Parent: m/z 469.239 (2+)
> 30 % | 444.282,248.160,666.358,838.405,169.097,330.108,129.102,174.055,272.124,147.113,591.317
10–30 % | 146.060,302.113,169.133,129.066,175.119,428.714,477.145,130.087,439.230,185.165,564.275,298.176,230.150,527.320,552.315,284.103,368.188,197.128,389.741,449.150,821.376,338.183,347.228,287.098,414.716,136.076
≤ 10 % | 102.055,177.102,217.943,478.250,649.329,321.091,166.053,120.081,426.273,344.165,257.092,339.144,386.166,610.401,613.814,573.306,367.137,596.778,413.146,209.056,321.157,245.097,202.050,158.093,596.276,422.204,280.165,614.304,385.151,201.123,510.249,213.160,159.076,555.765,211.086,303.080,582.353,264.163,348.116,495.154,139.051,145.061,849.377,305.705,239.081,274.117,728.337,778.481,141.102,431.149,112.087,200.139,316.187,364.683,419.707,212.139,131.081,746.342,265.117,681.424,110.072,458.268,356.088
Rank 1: VD[+57.0215]NLTYR
Confidence: fairly high, 90%
Mods: carbamidomethylation on D2
Chemical formula: C40H64N12O14
Matched intensity: 21%
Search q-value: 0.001
Residues the ladder does not order: none
Marked peaks: {"y1": 175.119, "y2": 338.183, "y3": 439.230, "y4": 552.315, "y5": 666.358, "y6": 838.405, "y6(2+)": 419.707, "b2": 272.124, "b3": 386.166, "y1-17": 158.093, "y2-17": 321.157, "y3-17": 422.204, "y5-17": 649.329, "y6-17": 821.376, "b6-17": 746.342, "Imm-R-17": 112.087, "Imm-Y": 136.076}

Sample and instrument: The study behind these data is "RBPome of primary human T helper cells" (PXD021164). organism=Homo sapiens. Protease for the digest: trypsin. Precursors were fragmented using HCD; instrument: Q Exactive HF.